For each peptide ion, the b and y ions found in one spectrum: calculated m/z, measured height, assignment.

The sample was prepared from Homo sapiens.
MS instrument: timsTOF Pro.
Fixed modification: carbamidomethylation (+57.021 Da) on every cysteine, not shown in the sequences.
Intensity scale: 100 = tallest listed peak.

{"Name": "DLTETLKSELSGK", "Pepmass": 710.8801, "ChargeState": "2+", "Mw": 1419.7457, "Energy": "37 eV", "peaks": [[229.118,23,"b2"],[291.166,38,"y3"],[330.166,14,"b3"],[404.250,29,"y4"],[459.209,18,"b4"],[533.293,18,"y5"],[560.256,32,"b5"],[620.325,100,"y6"],[673.340,6,"b6"],[748.420,39,"y7"],[801.435,11,"b7"],[861.504,21,"y8"],[888.467,19,"b8"],[962.552,28,"y9"],[1017.510,26,"b9"],[1091.594,18,"y10"],[1130.594,12,"b10"],[1192.642,19,"y11"],[1274.647,5,"b12"]]}

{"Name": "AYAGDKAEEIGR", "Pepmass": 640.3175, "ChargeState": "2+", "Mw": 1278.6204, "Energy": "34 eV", "peaks": [[235.108,77,"b2"],[306.145,20,"b3"],[345.224,33,"y3"],[474.267,56,"y4"],[478.193,9,"b5"],[603.310,48,"y5"],[606.288,47,"b6"],[674.347,32,"y6"],[677.325,38,"b7"],[802.442,100,"y7"],[917.469,38,"y8"],[935.411,28,"b9"],[974.490,9,"y9"],[1045.527,18,"y10"]]}

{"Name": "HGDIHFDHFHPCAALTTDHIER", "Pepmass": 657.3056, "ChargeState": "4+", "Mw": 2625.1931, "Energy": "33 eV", "peaks": [[277.656,43,"y4 2+"],[304.162,50,"y2"],[310.115,44,"b3"],[385.693,35,"y6 2+"],[411.680,37,"b7 2+"],[417.246,15,"y3"],[423.199,56,"b4"],[436.217,80,"y7 2+"],[480.210,33,"b8 2+"],[492.759,16,"y8 2+"],[553.744,69,"b9 2+"],[554.305,52,"y4"],[560.258,16,"b5"],[622.273,63,"b10 2+"],[643.812,25,"y11 2+"],[669.331,32,"y5"],[670.800,15,"b11 2+"],[692.338,46,"y12 2+"],[707.326,35,"b6"],[750.815,32,"b12 2+"],[760.867,25,"y13 2+"],[770.379,39,"y6"],[786.333,100,"b13 2+"],[821.852,75,"b14 2+"],[822.353,65,"b7"],[871.427,59,"y7"],[878.394,28,"b15 2+"],[928.918,43,"b16 2+"],[959.412,17,"b8"],[984.511,32,"y8"],[1033.979,32,"y17 2+"],[1055.548,22,"y9"],[1126.585,17,"y10"],[1243.539,17,"b10"]]}

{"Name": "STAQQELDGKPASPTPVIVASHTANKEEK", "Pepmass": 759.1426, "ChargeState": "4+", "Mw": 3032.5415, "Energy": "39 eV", "peaks": [[260.124,47,"b3"],[276.155,40,"y2"],[388.183,44,"b4"],[405.198,91,"y3"],[478.743,60,"y8 2+"],[516.241,46,"b5"],[522.259,47,"y9 2+"],[533.293,40,"y4"],[557.778,29,"y10 2+"],[607.312,57,"y11 2+"],[645.284,17,"b6"],[647.336,9,"y5"],[657.320,32,"b13 2+"],[713.388,20,"y13 2+"],[718.373,49,"y6"],[756.370,35,"b15 2+"],[758.368,16,"b7"],[761.915,21,"y14 2+"],[812.439,35,"y15 2+"],[819.421,52,"y7"],[860.965,77,"y16 2+"],[873.395,16,"b8"],[904.481,57,"y17 2+"],[930.416,16,"b9"],[940.000,69,"y18 2+"],[956.480,45,"y8"],[988.526,100,"y19 2+"],[1043.512,38,"y9"],[1058.511,9,"b10"],[1081.084,7,"y21 2+"],[1108.071,19,"b22 2+"],[1114.549,21,"y10"],[1138.598,16,"y22 2+"],[1158.595,32,"b23 2+"],[1195.140,43,"y23 2+"],[1213.617,34,"y11"],[1326.701,7,"y12"]]}

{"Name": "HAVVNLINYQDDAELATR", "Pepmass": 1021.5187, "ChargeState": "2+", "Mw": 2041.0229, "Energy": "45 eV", "peaks": [[209.103,59,"b2"],[276.167,29,"y2"],[308.172,100,"b3"],[347.204,27,"y3"],[407.240,85,"b4"],[460.288,38,"y4"],[521.283,34,"b5"],[589.330,7,"y5"],[634.367,71,"b6"],[660.367,52,"y6"],[747.451,56,"b7"],[775.394,25,"y7"],[861.494,17,"b8"],[890.421,22,"y8"],[1018.480,21,"y9"],[1024.557,13,"b9"],[1152.616,23,"b10"],[1181.543,53,"y10"],[1267.643,34,"b11"],[1295.586,31,"y11"],[1408.670,7,"y12"],[1453.707,28,"b13"],[1521.754,24,"y13"],[1582.750,14,"b14"],[1635.797,7,"y14"]]}

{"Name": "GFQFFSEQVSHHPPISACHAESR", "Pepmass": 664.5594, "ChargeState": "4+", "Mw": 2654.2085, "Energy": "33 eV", "peaks": [[205.097,73,"b2"],[300.148,76,"y5 2+"],[333.156,58,"b3"],[380.164,44,"y6 2+"],[391.194,24,"y3"],[459.198,64,"y8 2+"],[462.231,37,"y4"],[480.224,44,"b4"],[515.740,100,"y9 2+"],[564.267,38,"y10 2+"],[599.290,33,"y5"],[612.793,82,"y11 2+"],[627.293,8,"b5"],[681.323,7,"y12 2+"],[716.326,19,"b12 2+"],[749.852,47,"y13 2+"],[759.320,19,"y6"],[793.368,65,"y14 2+"],[813.378,19,"b14 2+"],[830.357,8,"y7"],[842.902,17,"y15 2+"],[906.932,17,"y16 2+"],[913.436,67,"b16 2+"],[917.389,16,"y8"],[948.955,19,"b17 2+"],[971.453,18,"y17 2+"],[1014.969,21,"y18 2+"],[1030.474,21,"y9"],[1088.503,19,"y19 2+"],[1127.526,18,"y10"],[1224.579,16,"y11"]]}

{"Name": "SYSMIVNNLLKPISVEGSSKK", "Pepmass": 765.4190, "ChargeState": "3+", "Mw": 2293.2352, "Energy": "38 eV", "peaks": [[251.103,48,"b2"],[338.135,76,"b3"],[362.240,63,"y3"],[449.272,39,"y4"],[467.764,25,"y9 2+"],[469.175,100,"b4"],[506.293,43,"y5"],[516.290,36,"y10 2+"],[580.338,55,"y11 2+"],[582.259,35,"b5"],[632.342,29,"b11 2+"],[635.336,42,"y6"],[681.328,20,"b6"],[734.404,22,"y7"],[750.443,70,"y14 2+"],[807.465,18,"y15 2+"],[821.436,22,"y8"],[856.999,51,"y16 2+"],[913.541,48,"y17 2+"],[979.061,21,"y18 2+"],[1022.498,9,"b9"],[1022.577,81,"y19 2+"],[1031.573,35,"y10"],[1104.109,9,"y20 2+"],[1159.668,9,"y11"],[1272.752,18,"y12"]]}